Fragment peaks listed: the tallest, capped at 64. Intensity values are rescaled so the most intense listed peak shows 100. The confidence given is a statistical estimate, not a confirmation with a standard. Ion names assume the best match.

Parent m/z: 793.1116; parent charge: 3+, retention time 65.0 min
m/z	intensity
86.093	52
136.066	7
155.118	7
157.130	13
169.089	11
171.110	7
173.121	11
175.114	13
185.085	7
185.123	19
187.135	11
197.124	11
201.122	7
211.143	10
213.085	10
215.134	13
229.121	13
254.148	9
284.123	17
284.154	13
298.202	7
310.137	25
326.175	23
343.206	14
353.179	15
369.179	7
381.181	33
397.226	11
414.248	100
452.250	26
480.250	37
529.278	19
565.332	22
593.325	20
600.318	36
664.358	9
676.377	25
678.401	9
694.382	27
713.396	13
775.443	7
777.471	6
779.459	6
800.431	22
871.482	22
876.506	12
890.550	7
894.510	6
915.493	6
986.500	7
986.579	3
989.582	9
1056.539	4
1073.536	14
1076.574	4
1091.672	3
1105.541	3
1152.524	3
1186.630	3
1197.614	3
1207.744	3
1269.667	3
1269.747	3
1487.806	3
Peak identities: 175.114 (y1 +R), 343.206 (y3 +PA), 414.248 (y4 +A), 529.278 (y5 +D), 600.318 (y6 +A), 713.396 (y7 +L), 800.431 (y8 +S), 871.482 (y9 +A), 986.500 (y10 +D), 1073.536 (y11 +S), 1186.630 (y12 +L), 1487.806 (y15 +TVT), 185.123 (b2 +IA), 298.202 (b3 +L), 678.401 (b7), 777.471 (b8 +V), 890.550 (b9 +L), 229.121 (y2-NH3), 326.175 (y3-NH3), 397.226 (y4-NH3), 1056.539 (y11-NH3), 1269.667 (y13-H2O), 86.093 (a1), 157.130 (a2), 201.122 (internal-TV), 211.143 (internal-LP), 213.085 (internal-PD), 284.123 (internal-PDA), 381.181 (internal-PPDA), 480.250 (internal-PPDAV)
Rank 1: IALPPDAVLTVTLSDASLADAPAR (0.99)
PTMs: none
Molecular formula: C105H177N27O35
Theoretical neutral mass: 2376.2900 Da
Mass error: +9.6 ppm
Bond coverage: 16 of 23
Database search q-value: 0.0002
Observed mass: 2376.313 Da

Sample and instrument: The peptides come from proteins digested with trypsin.